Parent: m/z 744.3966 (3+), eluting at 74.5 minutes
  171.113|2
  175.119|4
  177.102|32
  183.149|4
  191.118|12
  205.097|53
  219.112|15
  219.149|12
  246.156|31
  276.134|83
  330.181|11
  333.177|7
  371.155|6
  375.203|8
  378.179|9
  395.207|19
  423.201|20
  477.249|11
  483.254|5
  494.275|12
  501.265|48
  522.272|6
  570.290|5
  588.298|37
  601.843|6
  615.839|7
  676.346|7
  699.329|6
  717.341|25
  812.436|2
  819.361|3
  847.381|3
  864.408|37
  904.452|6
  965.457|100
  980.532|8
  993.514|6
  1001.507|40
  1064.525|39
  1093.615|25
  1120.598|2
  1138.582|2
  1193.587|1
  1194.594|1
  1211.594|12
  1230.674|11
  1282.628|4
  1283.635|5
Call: IGSPGRPFPALHPLDIMADAR
Assignment confidence: probable, 90%
Calculated monoisotopic mass: 2230.1681 Da | Cleavages seen: 9 of 20 | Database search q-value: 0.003 | Source protein: Nuclear receptor corepressor 2 (Ncor2, Q9WU42) | Protein positions: 1447-1467 | Organism: Mus musculus | Precursor neutral mass: 2230.168 Da | Termini: one end was not made by the enzyme
Assignments:
  171.113|2 = b2
  175.119|4 = y1
  177.102|32 = unknown
  183.149|4 = unknown
  191.118|12 = unknown
  205.097|53 = unknown
  219.112|15 = unknown
  219.149|12 = unknown
  246.156|31 = y2
  276.134|83 = unknown
  330.181|11 = unknown
  333.177|7 = unknown
  371.155|6 = unknown
  375.203|8 = unknown
  378.179|9 = unknown
  395.207|19 = unknown
  423.201|20 = unknown
  477.249|11 = unknown
  483.254|5 = unknown
  494.275|12 = unknown
  501.265|48 = y9 2+
  522.272|6 = unknown
  570.290|5 = unknown
  588.298|37 = unknown
  601.843|6 = unknown
  615.839|7 = b12 2+
  676.346|7 = y6
  699.329|6 = unknown
  717.341|25 = unknown
  812.436|2 = b8
  819.361|3 = unknown
  847.381|3 = unknown
  864.408|37 = unknown
  904.452|6 = y8
  965.457|100 = unknown
  980.532|8 = b10
  993.514|6 = b19 2+
  1001.507|40 = y9
  1064.525|39 = unknown
  1093.615|25 = b11
  1120.598|2 = unknown
  1138.582|2 = y10
  1193.587|1 = unknown
  1194.594|1 = unknown
  1211.594|12 = unknown
  1230.674|11 = b12
  1282.628|4 = unknown
  1283.635|5 = unknown

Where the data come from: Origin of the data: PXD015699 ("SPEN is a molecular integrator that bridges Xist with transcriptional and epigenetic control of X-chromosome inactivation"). Sample from Mus musculus. Sample conditions: material: nuclear extract; extract: GFP-trap immunoprecipitate. Cleavage enzyme: trypsin. Acquisition: HCD on Q Exactive HF-X.